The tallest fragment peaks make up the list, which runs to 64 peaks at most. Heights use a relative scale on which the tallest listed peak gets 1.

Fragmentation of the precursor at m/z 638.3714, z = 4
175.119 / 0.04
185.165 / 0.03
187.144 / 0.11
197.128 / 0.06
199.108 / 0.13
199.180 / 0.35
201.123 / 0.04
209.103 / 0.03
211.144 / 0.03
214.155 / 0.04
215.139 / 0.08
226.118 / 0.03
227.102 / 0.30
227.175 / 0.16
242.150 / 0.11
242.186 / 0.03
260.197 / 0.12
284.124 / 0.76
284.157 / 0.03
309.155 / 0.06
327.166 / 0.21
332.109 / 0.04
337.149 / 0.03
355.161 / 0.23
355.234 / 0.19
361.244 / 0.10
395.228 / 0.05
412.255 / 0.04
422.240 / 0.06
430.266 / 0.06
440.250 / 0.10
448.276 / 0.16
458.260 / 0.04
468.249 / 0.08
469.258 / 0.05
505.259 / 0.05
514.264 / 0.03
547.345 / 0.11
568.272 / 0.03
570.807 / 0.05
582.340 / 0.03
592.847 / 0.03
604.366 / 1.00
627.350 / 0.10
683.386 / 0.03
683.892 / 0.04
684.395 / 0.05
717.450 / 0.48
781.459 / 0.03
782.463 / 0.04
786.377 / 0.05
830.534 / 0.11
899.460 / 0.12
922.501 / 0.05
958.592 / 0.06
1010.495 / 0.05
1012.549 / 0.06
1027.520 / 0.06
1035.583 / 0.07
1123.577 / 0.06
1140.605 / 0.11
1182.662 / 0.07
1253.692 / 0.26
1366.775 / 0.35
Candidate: LLQITDTHLFALPEGALLGVSTLK (confidence 99%)
Monoisotopic mass: 2549.4469 Da
Matched intensity: 77%
Backbone bonds with an ion: 15 of 23
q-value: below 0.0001
Neutral mass: 2549.456 Da
Order not fixed by the main ion series: I4-D6, T7-H8, F10-A11, P13-E14, G15-A16, L23-K24
Peak assignments: 187.144 is int(IT-CO), 197.128 is int(IT-H2O), 199.108 is int(PE-CO), 199.180 is a2+, 211.144 is int(LP), 214.155 is int(LQ-CO), 215.139 is int(IT), 227.102 is int(PE), 227.175 is b2+, 242.150 is int(LQ), 242.186 is y2-H2O+, 260.197 is y2+, 284.124 is int(PEG), 355.161 is int(PEGA), 355.234 is b3+, 361.244 is y3+, 430.266 is y4-H2O+, 448.276 is y4+, 468.249 is int(PEGAL), 469.258 is int(HLFA), 547.345 is y5+, 592.847 is y12++, 604.366 is y6+, 627.350 is b11++, 683.892 is b12++, 684.395 is b6+, 717.450 is y7+, 830.534 is y8+, 922.501 is b8+, 958.592 is y10+, 1035.583 is b9+, 1253.692 is b11+, 1366.775 is b12+

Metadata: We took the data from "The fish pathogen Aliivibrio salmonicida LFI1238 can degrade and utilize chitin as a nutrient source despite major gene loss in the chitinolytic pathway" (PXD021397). The sample was taken from Aliivibrio salmonicida LFI1238. Cultures in minimal medium with 1% beta-chitin harvested at mid-exponential phase; supernatant, pellet and chitin-bound fractions; BugBuster lysis, TCA precipitation, short SDS-gel cleanup, in-gel trypsin digestion, C18 ZipTip; label-free LC-MS/MS on Q Exactive. Experimental condition: strain: LFI1238; medium: minimal medium with 1% beta-chitin as sole carbon source; time: mid-exponential phase. Digested with trypsin. Instrument: Q Exactive, HCD.